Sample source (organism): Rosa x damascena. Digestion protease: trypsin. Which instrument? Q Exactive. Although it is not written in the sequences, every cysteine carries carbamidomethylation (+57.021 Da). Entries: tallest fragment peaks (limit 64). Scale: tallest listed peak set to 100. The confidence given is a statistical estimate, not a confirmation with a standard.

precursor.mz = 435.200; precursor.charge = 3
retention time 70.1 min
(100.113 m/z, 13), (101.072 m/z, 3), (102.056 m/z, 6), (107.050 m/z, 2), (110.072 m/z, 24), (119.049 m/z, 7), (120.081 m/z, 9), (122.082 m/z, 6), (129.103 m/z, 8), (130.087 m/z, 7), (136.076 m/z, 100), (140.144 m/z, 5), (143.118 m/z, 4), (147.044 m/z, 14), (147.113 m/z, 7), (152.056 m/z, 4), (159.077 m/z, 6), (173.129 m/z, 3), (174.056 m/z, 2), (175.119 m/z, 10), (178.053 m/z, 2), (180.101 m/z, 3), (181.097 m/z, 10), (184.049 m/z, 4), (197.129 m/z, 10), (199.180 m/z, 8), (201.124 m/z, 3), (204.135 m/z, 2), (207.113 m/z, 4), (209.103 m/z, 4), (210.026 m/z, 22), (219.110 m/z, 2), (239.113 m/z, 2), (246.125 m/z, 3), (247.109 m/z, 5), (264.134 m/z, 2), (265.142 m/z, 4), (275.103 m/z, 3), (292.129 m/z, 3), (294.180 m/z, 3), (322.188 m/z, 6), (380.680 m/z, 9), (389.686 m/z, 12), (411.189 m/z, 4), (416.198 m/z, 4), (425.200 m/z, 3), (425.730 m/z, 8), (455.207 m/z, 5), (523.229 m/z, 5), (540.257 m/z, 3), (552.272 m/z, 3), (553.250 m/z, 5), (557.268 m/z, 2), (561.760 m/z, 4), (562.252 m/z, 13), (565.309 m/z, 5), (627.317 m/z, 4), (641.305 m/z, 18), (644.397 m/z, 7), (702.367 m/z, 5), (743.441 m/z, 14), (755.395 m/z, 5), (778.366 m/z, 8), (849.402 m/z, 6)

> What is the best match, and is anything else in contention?
YQYAHTW(+31.99)FR, 90%

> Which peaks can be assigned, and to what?
| m/z | ion |
|---|---|
| 101.072 | immonium Q |
| 110.072 | immonium H |
| 120.081 | immonium F |
| 136.076 | immonium Y |
| 175.119 | y1 |
| 209.103 | int. AH |
| 239.113 | int. HT |
| 264.134 | a2 |
| 275.103 | b2-NH3 |
| 292.129 | b2 |
| 322.188 | y2 |
| 380.680 | y5-H2O++ |
| 389.686 | y5++ |
| 416.198 | y6-H2O++ |
| 425.200 | y6++ |
| 523.229 | y3-NH3 |
| 540.257 | y3 |
| 561.760 | y8-H2O++ |
| 562.252 | y8-NH3++ |
| 641.305 | y4 |
| 778.366 | y5 |
| 849.402 | y6 |

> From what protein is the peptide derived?
Alpha-mannosidase (RchiOBHm_Chr7g0188771, A0A2P6P4J9, Rosa chinensis), residues 296 to 304 (not unique: other genes encoding it, 1).